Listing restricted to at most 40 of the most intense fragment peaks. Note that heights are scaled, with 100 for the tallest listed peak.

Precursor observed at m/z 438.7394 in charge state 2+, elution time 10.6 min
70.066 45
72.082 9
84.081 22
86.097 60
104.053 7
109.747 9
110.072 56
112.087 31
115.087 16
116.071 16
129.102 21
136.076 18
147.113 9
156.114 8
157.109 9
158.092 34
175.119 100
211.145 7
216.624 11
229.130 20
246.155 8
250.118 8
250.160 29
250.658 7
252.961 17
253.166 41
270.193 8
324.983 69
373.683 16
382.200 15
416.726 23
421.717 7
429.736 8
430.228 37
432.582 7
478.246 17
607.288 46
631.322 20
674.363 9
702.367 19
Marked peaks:
  175.119 y1
  246.155 y2
  478.246 y4
  607.288 y5
  382.200 y6^2
  270.193 b2
  631.322 b5
  702.367 b6
  157.109 y1-H2O
  158.092 y1-NH3
  229.130 y2-NH3
  373.683 y6-NH3^2
  253.166 b2-NH3
  674.363 a6
  429.736 parent-H2O^2
  430.228 parent-NH3^2
  86.097 imm(L/I)
  104.053 imm(M)
  112.087 imm(R-NH3)
Proposed sequence: LRETMAR, probability 0.99
Modified residues: none; Elemental formula: C35H65N13O11S; Calculated monoisotopic mass: 875.4647 Da; Mass error: -0.5 ppm; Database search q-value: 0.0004; Protein: DinB-like domain-containing protein (FRAAL4001, Q0RIM5); Position in protein: 127-133; Organism: Frankia alni; Neutral mass: 875.464 Da

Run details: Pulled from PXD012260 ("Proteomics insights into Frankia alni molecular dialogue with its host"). Sample organism: Frankia alni ACN14a. Experimental condition: strain: ACN14a. Enzyme used for proteolysis: trypsin. Measurements were performed with Q Exactive as the instrument.